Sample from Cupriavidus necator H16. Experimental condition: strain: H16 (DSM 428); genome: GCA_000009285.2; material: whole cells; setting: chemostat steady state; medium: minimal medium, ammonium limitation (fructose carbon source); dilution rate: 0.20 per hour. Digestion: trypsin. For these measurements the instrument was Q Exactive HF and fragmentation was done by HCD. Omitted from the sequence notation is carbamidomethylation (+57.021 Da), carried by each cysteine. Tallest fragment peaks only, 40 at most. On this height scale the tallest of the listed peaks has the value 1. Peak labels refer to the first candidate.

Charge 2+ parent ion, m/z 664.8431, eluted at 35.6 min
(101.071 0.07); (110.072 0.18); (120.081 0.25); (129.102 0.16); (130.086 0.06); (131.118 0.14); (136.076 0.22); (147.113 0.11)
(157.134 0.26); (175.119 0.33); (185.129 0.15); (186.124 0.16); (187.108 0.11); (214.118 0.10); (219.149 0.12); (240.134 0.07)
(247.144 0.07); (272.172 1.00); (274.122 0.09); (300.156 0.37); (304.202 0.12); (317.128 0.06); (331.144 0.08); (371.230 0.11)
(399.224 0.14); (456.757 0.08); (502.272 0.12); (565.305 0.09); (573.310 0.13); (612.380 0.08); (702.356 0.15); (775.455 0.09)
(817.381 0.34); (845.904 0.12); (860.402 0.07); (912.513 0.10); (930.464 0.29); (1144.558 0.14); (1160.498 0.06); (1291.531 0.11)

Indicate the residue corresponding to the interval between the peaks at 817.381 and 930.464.
Gap of 113.083 observed, consistent with residue mass 113.084 for leucine or isoleucine (L/I).

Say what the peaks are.
175.12 y1 +R, 502.27 y5, 573.31 y6 +A, 702.36 y7 +E, 817.38 y8 +D, 930.46 y9 +I, 1144.56 y11 +DV, 185.13 b2 +AI, 300.16 b3 +D, 399.22 b4 +V, 157.13 a2, 371.23 a4, 101.07 immonium Q

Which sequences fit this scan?
AIDVIDEAGAAQR
How sure: confident, 99%

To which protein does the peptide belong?
ATP-dependent Clp protease ATP-binding subunit ClpA (clpA, Q0K794), residues 399 to 411.

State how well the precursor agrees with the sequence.
The calculated m/z is 664.8439, so the error is -1.2 ppm.